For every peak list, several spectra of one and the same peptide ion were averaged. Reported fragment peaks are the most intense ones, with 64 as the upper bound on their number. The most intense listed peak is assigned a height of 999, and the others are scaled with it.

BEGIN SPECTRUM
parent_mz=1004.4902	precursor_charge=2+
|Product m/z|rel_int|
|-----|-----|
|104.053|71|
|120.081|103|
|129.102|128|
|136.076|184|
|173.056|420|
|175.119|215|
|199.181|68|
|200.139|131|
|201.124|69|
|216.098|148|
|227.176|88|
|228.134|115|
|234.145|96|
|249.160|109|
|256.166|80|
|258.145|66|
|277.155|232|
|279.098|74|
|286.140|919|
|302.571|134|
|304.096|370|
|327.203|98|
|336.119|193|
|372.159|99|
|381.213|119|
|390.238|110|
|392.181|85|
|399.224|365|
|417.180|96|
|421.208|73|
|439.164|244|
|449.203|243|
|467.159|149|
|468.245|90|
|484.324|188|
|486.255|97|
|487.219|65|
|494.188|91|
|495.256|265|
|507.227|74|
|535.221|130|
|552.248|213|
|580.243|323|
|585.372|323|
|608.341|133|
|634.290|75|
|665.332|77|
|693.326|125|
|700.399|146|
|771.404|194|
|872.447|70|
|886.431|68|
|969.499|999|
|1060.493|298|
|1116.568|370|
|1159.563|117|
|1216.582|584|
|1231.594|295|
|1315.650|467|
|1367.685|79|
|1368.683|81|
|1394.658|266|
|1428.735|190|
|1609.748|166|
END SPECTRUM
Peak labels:
y2 +SK 234.145
y3 +F 381.213
y4 +N 495.256
y5 +L 608.341
y6 +Y 771.404
y7 +D 886.431
y9 +SS 1060.493
y10 +V 1159.563
y11 +G 1216.582
y12 +V 1315.650
y13 +I 1428.735
b3 +MGD 304.096
b4 +Y 467.159
b5 +L 580.243
b6 +I 693.326
y1-18 129.102
b15-18 1609.748
a4 439.164
a5 552.248
a6 665.332
int(VGV) 256.166
int(GDY) 336.119
int(YLI) 390.238
int(DYL) 392.181
int(GDYL) 449.203
immonium M 104.053
immonium F 120.081
immonium Y 136.076
Assignment: MGDYLIVGVSSDYLNFSK
Confidence in the match: secure, 99%
PTMs: none; Formula: C91H138N20O29S; Calculated mass: 2006.9659 Da; Share of listed intensity explained: 44%; Cleavages seen: 13 of 17

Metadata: The sample was taken from Escherichia coli. The data were collected using HCD fragmentation.